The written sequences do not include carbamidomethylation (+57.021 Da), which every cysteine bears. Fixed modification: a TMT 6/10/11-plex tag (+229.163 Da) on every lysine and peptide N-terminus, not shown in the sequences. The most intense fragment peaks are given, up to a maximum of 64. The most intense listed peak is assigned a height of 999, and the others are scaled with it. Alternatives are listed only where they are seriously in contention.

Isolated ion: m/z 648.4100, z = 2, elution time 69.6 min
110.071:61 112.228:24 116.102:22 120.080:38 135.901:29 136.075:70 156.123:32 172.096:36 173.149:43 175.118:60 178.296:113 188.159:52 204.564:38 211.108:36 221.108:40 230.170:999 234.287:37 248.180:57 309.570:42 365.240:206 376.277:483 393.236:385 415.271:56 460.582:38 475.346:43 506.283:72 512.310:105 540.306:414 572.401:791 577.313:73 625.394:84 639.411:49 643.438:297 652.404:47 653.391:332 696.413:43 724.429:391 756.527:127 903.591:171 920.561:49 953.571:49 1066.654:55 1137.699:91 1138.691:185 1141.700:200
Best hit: YFIAPVK (high)
PTMs: only the fixed ones
Cleavages seen: 6 of 6
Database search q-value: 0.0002
Taxon: Mus musculus
Precursor neutral mass: 1294.805 Da
Fragment ions: 120.080 -> imm. F, 136.075 -> imm. Y, 230.170 -> whole tag, 365.240 -> a1, 376.277 -> y1, 393.236 -> b1, 475.346 -> y2, 512.310 -> a2, 540.306 -> b2, 572.401 -> y3, 625.394 -> a3, 639.411 -> precursor-H2O²⁺, 643.438 -> y4, 653.391 -> b3, 724.429 -> b4, 756.527 -> y5, 903.591 -> y6

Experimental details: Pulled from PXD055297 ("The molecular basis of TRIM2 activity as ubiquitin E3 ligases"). Organisms in this study: Homo sapiens and Mus musculus. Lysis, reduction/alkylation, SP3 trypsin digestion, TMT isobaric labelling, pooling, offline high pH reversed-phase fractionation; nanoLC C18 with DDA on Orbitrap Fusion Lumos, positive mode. Conditions of this sample: method: TMT isobaric labelling, high pH reversed-phase fractionation, nanoLC-MS/MS DDA; fraction: fraction 7. Peptides were generated by digestion with trypsin. Fragmented by HCD.